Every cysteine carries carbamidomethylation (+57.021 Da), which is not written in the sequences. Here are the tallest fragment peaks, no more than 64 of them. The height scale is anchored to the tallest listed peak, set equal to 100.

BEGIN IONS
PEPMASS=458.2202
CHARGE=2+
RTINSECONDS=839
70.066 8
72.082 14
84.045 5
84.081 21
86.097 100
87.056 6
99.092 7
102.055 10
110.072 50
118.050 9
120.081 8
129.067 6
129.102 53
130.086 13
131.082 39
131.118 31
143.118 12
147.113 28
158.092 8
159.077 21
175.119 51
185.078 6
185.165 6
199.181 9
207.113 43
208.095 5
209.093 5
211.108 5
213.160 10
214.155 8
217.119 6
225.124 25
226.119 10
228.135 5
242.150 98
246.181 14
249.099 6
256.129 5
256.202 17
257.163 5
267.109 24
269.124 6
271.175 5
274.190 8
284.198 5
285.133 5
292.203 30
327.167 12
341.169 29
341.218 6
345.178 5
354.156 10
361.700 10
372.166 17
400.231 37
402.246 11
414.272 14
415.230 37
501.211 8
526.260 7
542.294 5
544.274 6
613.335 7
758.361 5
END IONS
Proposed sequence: SFHEPGNK (99%)
Modified residues: none
Calculated mass: 914.4246 Da
Precursor error: +1.3 ppm
Intensity explained: 33%
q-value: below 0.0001
Taxon: Caenorhabditis elegans
Fragment assignments: 147.113 [y1], 415.230 [y4], 544.274 [y5], 341.169 [y6 2+], 372.166 [b3], 501.211 [b4], 129.102 [y1-H2O], 130.086 [y1-NH3], 526.260 [y5-H2O], 354.156 [b3-H2O], 207.113 [a2], 269.124 [int PGN], 70.066 [immonium P], 84.045 [immonium E-H2O], 84.081 [immonium K-NH3], 87.056 [immonium N], 102.055 [immonium E], 110.072 [immonium H], 120.081 [immonium F]

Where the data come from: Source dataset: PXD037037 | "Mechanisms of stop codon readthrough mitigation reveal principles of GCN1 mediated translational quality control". Organisms in this study: Caenorhabditis elegans and Homo sapiens. Digestion of the proteins employed trypsin. The spectra come from Q Exactive HF, and fragmentation was by HCD.